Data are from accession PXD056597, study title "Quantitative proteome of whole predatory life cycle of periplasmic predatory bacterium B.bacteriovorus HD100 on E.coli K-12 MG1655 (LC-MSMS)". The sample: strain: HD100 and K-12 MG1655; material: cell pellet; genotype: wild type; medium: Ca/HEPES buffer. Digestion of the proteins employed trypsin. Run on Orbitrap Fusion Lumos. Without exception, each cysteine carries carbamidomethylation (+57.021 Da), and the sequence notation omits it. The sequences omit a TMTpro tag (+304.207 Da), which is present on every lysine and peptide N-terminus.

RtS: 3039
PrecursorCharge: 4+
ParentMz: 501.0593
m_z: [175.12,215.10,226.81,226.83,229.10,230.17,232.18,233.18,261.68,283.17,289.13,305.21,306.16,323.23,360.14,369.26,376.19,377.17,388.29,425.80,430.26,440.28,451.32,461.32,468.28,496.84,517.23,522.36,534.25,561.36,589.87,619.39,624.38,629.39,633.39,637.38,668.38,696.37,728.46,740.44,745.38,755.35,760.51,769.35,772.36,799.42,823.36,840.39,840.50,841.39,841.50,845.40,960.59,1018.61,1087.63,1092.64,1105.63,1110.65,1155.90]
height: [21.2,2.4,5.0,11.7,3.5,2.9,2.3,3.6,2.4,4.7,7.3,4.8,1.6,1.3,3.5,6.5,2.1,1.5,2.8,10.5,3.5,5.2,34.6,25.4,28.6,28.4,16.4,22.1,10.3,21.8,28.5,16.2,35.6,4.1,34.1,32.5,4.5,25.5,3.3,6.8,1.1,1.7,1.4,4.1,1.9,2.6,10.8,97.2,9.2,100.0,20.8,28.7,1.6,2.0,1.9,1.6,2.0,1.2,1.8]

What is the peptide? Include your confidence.
KLAAEGSVDAK
Certainty: 99%

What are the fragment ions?
451.32 y1
522.36 y2
261.68 y2 2+
637.38 y3
369.26 b1 2+
425.80 b2 2+
461.32 b3 2+
496.84 b4 2+
561.36 b5 2+
589.87 b6 2+
633.39 b7 2+
740.44 b9 2+
624.38 b7-H2O 2+
305.21 tag ion

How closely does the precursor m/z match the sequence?
Expected m/z 501.0595; deviation -0.3 ppm.